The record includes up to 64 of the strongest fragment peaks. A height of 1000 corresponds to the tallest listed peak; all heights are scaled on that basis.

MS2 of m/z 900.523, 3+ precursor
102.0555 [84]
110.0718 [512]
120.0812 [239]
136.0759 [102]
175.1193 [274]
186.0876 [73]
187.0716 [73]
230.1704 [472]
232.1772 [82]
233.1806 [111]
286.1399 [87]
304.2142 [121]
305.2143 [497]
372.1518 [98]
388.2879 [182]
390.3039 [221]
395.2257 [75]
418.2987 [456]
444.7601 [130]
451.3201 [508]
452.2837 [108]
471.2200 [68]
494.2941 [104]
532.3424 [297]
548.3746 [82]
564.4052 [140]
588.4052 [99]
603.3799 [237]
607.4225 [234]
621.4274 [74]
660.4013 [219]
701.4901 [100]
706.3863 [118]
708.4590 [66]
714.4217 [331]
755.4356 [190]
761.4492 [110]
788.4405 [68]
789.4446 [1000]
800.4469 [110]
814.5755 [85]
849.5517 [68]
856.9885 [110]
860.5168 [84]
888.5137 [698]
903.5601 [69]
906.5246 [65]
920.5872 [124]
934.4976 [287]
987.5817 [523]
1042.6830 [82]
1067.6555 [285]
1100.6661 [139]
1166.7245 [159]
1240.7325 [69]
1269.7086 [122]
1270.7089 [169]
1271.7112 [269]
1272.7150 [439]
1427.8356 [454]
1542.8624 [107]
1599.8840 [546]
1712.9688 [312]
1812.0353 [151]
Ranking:
1. [TMTpro]-LNAGEVVIGDGGFVFALEK[TMTpro]R (near certain)
Calculated mass: 2698.5303 Da; Explained intensity: 68%; Bond coverage: 16 of 19; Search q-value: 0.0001; Measured neutral mass: 2698.547 Da; Order not shown by the fragments: G11-F13, L17-E18
Annotation:
m/z 102.06: imm(E)
m/z 120.08: imm(F)
m/z 175.12: y1
m/z 186.09: int NA
m/z 187.07: int GE
m/z 286.14: int GEV
m/z 304.21: y2(2+)
m/z 305.21: intact tag
m/z 372.15: int NAGE
m/z 390.30: a1
m/z 418.30: b1
m/z 452.28: y5-17(2+)
m/z 532.34: b2
m/z 603.38: b3
m/z 607.42: y2
m/z 660.40: b4
m/z 714.42: y10(2+)
m/z 761.45: a5
m/z 789.44: b5
m/z 800.45: y12(2+)
m/z 849.55: y4
m/z 856.99: y13(2+)
m/z 860.52: a6
m/z 888.51: b6
m/z 903.56: y5-17
m/z 906.52: y14(2+)
m/z 920.59: y5
m/z 987.58: b7
m/z 1067.66: y6
m/z 1100.67: b8
m/z 1166.72: y7
m/z 1272.72: b10
m/z 1427.84: y10
m/z 1542.86: y11
m/z 1599.88: y12
m/z 1712.97: y13
m/z 1812.04: y14

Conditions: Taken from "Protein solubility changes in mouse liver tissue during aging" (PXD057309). The sample was taken from Mus musculus. The protein sample was treated with trypsin for digestion. Instrument used: Orbitrap Exploris 480. Fragmentation used: HCD.